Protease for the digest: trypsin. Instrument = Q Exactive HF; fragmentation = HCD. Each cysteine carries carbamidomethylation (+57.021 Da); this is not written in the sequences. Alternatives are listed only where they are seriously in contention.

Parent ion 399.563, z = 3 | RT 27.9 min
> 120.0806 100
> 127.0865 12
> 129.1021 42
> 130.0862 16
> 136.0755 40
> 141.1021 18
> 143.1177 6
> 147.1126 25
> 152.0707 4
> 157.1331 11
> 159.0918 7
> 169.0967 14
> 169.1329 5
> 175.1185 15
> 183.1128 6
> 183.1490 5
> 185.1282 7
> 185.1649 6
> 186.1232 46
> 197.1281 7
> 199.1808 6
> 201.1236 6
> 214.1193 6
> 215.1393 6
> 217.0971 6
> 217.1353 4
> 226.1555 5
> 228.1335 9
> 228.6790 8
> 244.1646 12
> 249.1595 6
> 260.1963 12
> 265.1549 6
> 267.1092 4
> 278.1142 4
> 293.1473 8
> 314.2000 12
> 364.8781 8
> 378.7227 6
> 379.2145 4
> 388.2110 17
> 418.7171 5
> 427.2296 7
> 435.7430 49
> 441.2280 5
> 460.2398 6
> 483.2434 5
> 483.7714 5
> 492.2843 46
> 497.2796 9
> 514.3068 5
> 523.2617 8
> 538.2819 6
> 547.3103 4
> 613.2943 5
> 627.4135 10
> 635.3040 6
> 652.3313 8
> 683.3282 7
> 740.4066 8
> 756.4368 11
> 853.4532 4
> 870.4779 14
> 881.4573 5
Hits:
- NVLNELRNPK - near certain, 99%
Mods: none
Elemental formula: C51H89N17O16
Calculated monoisotopic mass: 1195.6673 Da
Share of listed intensity explained: 41%
Cleavages seen: 7 of 9
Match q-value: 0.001
Precursor neutral mass: 1195.667 Da
Order not shown by the fragments: N1-V2, R7-N8
Fragment ions:
147.1126,y1
244.1646,y2
514.3068,y4
314.2000,y5^2
756.4368,y6
378.7227,y6^2
870.4779,y7
435.7430,y7^2
492.2843,y8^2
214.1193,b2
129.1021,y1-H2O
130.0862,y1-NH3
226.1555,y2-H2O
497.2796,y4-NH3
853.4532,y7-NH3
427.2296,y7-NH3^2
483.7714,y8-NH3^2
186.1232,a2